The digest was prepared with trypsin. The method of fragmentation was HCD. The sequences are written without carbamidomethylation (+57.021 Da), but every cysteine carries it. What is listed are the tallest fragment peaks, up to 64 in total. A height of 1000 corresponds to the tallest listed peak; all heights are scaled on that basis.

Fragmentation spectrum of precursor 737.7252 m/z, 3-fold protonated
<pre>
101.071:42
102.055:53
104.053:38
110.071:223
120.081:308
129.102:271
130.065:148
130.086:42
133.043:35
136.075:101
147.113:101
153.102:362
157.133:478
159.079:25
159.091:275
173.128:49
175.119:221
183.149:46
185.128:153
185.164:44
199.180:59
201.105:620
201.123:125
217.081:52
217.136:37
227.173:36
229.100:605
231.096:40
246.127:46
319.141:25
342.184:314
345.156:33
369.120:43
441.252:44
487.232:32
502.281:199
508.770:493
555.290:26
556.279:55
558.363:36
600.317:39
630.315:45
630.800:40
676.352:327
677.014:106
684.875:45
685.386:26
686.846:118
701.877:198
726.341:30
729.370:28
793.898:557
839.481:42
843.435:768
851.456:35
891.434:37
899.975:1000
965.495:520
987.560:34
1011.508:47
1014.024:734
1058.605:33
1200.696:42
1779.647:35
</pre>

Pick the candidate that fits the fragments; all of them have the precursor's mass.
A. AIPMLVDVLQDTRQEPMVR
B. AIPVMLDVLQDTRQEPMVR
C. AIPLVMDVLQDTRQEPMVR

Result: A, AIPMLVDVLQDTRQEPMVR. Count the b and y ions that match: 12 for A, 10 for B and 10 for C.

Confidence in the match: confident, 99%
Fragment matches: y15++ (899.975) | y14++ (843.435) | y17++ (1014.024) | int(PM-CO) (201.105) | int(PM) (229.100) | y13++ (793.898) | y16++ (965.495) | y8++ (508.770) | a2+ (157.133) | y17+++ (676.352) | int(IPM) (342.184) | y1+ (175.119) | y4+ (502.281) | b2+ (185.128) | y11++ (686.846) | int(PMLVD) (556.279) | imm(E) (102.055) | int(DT) (217.081) | y10++ (630.315) | int(PMLV) (441.252) | imm(Q) (101.071) | b8+ (839.481) | imm(M) (104.053)